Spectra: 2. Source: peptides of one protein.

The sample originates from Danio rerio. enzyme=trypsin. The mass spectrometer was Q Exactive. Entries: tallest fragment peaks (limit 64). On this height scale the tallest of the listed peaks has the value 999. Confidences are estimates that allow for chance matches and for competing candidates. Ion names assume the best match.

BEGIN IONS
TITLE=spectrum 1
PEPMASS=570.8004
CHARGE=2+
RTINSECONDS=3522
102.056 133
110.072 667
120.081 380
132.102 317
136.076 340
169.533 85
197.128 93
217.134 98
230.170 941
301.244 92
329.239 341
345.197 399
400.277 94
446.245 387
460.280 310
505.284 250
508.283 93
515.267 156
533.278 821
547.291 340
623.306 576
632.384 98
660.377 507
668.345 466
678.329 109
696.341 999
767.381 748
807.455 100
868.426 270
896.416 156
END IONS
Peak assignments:
  132.102 y1
  345.197 b1
  446.245 b2
  533.278 b3
  696.341 b4
  767.381 b5
  896.416 b6
  515.267 b3-H2O
  678.329 b4-H2O
  505.284 a3
  668.345 a4
  868.426 a6
  102.056 E immonium
  136.076 Y immonium
  230.170 whole tag
Match: [+229.1629]-DTSYAELL
Estimated confidence: 99%

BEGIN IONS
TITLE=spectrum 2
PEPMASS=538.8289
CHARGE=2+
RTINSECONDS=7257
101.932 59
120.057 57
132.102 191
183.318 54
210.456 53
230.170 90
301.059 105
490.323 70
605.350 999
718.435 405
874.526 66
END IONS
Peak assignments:
  132.102 y1
  490.323 b2
  605.350 b3
  718.435 b4
  874.526 b6
  230.170 whole tag
Match: [+229.1629]-FIDIVGAL
Estimated confidence: 99%

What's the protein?
glucuronosyltransferase (ugt1ab, F1R1P2).

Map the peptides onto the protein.
FIDIVGAL (115-122), DTSYAELL (250-257).

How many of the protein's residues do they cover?
3% (16 of 536 residues).